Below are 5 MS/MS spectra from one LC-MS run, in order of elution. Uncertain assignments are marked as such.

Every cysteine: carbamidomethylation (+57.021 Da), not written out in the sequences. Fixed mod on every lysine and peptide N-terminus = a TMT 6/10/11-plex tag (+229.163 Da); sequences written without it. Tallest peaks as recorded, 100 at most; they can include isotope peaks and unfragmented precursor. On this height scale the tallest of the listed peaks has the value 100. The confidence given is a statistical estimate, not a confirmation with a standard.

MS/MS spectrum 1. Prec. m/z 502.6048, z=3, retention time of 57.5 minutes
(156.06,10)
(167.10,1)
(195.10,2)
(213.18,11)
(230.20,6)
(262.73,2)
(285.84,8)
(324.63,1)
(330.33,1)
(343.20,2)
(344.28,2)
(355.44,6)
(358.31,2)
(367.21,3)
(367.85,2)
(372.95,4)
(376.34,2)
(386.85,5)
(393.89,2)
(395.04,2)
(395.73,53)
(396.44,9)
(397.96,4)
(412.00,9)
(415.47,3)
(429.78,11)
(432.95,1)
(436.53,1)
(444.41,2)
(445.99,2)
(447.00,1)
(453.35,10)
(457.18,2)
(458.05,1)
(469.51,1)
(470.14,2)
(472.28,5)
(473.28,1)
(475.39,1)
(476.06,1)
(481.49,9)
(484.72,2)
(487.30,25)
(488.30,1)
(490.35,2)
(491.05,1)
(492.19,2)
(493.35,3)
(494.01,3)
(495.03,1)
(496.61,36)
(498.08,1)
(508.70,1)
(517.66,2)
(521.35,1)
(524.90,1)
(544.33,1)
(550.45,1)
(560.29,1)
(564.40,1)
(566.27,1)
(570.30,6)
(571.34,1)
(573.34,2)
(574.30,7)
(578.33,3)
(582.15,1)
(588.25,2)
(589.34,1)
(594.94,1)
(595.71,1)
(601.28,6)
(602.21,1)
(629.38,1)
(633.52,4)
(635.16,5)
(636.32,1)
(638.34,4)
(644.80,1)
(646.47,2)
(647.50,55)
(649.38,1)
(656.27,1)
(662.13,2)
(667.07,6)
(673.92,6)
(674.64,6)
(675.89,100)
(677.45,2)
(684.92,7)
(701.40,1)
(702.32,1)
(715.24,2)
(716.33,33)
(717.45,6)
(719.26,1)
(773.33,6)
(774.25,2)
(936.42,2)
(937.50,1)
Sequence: LEEDGYKGH [high]
Ion assignments: 156.06 = y1, 213.18 = y2, 570.30 = y3, 285.84 = y3++, 367.21 = y4++, 395.73 = y5++, 453.35 = y6++, 472.28 = b2, 601.28 = b3, 716.33 = b4, 773.33 = b5, 936.42 = b6, 647.50 = b7++, 675.89 = b8++, 195.10 = y2-H2O, 638.34 = b7-H2O++, 496.61 = p-H2O+++, 473.28 = b2 isotope, 571.34 = y3 isotope, 602.21 = b3 isotope, 717.45 = b4 isotope, 774.25 = b5 isotope, 937.50 = b6 isotope

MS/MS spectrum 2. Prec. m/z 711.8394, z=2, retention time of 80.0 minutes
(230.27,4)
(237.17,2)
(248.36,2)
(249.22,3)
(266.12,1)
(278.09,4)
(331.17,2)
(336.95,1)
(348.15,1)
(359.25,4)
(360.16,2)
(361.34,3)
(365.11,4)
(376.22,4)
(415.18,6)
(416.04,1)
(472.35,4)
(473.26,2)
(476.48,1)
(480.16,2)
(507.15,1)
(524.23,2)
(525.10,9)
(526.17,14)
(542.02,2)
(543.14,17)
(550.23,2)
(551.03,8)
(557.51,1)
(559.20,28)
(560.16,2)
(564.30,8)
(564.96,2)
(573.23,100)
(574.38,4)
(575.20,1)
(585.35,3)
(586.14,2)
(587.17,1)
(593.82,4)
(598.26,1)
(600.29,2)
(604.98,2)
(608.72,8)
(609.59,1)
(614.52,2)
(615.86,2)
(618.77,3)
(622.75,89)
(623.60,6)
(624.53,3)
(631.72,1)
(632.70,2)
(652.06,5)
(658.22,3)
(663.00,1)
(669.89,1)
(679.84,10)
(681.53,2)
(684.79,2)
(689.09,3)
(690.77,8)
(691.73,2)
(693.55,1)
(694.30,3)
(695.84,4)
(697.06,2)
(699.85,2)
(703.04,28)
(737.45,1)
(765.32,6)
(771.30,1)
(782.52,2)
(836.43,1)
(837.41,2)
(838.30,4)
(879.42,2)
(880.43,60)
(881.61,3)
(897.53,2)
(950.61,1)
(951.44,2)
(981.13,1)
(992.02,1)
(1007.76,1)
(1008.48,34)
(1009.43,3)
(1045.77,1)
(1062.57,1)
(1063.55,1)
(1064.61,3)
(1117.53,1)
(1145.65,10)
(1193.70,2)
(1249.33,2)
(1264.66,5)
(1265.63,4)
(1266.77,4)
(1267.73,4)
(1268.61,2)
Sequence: MYQIDQHVC [high]
Ion assignments: 278.09 = y2, 415.18 = y3, 543.14 = y4, 658.22 = y5, 361.34 = b1, 524.23 = b2, 765.32 = b4, 880.43 = b5, 1008.48 = b6, 1145.65 = b7, 573.23 = b7++, 622.75 = b8++, 526.17 = y4-NH3, 564.30 = b7-H2O++, 703.04 = p-H2O++, 416.04 = y3 isotope, 881.61 = b5 isotope, 1009.43 = b6 isotope

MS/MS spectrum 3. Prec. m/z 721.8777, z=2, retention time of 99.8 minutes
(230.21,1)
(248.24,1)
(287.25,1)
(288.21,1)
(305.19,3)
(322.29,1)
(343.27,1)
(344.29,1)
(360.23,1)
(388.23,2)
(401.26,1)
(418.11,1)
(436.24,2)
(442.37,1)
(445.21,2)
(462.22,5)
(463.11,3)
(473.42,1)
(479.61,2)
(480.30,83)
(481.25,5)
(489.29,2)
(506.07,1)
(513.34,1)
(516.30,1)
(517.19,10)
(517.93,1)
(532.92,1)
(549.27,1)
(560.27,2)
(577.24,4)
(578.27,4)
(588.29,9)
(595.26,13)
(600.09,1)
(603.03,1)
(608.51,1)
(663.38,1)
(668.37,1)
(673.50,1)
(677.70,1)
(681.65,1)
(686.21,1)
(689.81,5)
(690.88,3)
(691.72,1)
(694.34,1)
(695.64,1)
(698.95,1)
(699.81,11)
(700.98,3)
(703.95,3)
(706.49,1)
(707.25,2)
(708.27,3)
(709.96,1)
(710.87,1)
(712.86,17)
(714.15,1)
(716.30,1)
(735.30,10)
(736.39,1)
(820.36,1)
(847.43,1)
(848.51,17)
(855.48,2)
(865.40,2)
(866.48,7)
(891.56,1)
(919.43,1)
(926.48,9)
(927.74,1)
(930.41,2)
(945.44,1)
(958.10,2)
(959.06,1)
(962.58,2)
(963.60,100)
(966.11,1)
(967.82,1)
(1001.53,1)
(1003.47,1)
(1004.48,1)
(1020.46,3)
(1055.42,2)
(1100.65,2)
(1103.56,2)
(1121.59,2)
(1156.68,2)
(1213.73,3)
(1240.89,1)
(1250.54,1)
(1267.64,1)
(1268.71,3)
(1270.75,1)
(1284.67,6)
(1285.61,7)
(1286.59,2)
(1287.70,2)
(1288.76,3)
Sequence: GTEAFLN[Deamidated]GTFR [high]
Ion assignments: 480.30 = y4, 595.26 = y5, 708.27 = y6, 855.48 = y7, 926.48 = y8, 388.23 = b2, 517.19 = b3, 588.29 = b4, 735.30 = b5, 848.51 = b6, 963.60 = b7, 1020.46 = b8, 1121.59 = b9, 1268.71 = b10, 305.19 = y2-NH3, 462.22 = y4-H2O, 577.24 = y5-H2O, 489.29 = a3, 712.86 = p-H2O++, 481.25 = y4 isotope, 736.39 = b5 isotope

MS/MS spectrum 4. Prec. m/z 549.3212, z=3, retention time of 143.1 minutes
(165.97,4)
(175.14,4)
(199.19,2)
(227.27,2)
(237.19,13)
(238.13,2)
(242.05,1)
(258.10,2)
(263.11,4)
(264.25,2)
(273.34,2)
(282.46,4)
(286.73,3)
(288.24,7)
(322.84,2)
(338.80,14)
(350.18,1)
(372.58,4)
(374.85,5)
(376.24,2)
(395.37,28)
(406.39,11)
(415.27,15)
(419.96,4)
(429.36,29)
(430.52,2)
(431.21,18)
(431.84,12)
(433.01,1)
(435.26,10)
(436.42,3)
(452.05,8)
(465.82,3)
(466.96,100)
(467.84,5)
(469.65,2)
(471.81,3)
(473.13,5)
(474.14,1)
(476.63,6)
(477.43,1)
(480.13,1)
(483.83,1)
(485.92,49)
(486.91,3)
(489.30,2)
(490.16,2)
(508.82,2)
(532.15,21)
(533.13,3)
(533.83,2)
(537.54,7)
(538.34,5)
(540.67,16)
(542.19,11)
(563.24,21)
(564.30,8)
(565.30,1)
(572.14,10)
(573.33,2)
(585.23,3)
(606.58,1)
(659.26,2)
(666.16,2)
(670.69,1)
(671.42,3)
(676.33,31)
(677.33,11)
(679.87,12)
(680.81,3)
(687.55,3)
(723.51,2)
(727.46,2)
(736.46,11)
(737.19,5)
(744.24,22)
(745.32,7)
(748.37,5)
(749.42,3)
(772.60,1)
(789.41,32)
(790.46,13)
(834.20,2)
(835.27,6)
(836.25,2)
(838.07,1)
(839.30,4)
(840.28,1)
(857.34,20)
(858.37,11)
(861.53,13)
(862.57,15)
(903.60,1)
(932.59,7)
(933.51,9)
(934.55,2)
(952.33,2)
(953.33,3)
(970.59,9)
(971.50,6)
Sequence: DQVN[Deamidated]GIILQFIR [fairly high] / DQ[Deamidated]VNGIILQFIR [very low]
Positional isomers that this scan does not fully resolve.
Ion assignments for the leading candidate: 175.14 = y1, 288.24 = y2, 435.26 = y3, 563.24 = y4, 676.33 = y5, 338.80 = y5++, 789.41 = y6, 395.37 = y6++, 452.05 = y7++, 473.13 = b2, 237.19 = b2++, 572.14 = b3, 744.24 = b5, 857.34 = b6, 429.36 = b6++, 970.59 = b7, 485.92 = b7++, 542.19 = b8++, 679.87 = b10++, 736.46 = b11++, 436.42 = y3 isotope, 474.14 = b2 isotope, 564.30 = y4 isotope, 573.33 = b3 isotope, 677.33 = y5 isotope, 745.32 = b5 isotope, 790.46 = y6 isotope, 858.37 = b6 isotope, 971.50 = b7 isotope

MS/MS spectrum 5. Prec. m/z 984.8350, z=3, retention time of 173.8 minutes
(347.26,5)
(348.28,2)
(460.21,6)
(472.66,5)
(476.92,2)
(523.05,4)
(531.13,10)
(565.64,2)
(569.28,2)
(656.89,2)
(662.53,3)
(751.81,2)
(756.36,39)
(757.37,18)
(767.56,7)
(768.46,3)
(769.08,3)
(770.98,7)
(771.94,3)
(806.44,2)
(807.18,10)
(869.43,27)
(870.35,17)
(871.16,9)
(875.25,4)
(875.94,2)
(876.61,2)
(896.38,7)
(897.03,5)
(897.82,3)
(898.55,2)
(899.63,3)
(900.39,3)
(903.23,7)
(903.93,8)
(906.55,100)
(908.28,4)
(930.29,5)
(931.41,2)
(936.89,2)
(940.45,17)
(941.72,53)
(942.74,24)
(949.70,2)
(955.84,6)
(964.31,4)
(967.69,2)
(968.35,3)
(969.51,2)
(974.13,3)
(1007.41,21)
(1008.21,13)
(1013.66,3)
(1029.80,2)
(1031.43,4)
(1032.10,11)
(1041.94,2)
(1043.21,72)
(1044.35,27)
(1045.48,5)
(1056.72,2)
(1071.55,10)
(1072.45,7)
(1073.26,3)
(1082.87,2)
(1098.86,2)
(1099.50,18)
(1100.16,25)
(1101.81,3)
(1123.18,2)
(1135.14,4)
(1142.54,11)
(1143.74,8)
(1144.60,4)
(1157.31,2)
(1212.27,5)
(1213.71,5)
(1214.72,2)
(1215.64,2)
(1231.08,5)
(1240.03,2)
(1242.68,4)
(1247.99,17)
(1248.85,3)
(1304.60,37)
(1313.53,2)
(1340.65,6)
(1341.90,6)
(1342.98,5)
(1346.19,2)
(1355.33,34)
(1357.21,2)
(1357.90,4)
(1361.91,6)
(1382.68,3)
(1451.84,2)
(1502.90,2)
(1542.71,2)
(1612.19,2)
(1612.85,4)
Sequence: none found

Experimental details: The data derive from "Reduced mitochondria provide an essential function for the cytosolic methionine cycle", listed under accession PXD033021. The analysed material came from Paratrimastix pyriformis. Conditions of this sample: material: cells; tmt channels: differential centrifugation subcellular fractions (LOPIT). For digestion, trypsin was used. Spectra were recorded on Orbitrap Fusion using CID fragmentation. Fragments were measured at unit resolution, so match them within 0.5 m/z.